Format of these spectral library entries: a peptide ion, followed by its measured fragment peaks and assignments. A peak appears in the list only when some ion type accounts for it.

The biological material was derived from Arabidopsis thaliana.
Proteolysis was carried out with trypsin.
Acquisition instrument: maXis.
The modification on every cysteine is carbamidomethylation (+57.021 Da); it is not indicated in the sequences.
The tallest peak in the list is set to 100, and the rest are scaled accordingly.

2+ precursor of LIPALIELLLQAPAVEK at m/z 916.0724
276.153 18 y2
282.183 50 internal IPA
395.267 39 b4
508.350 38 b5
543.311 70 y5
614.347 86 y6
637.386 72 internal PALIEL
742.406 32 y7
750.475 100 b7
855.495 97 y8
863.558 15 b8
976.645 21 b9
1288.835 38 b12
Probability: 0.99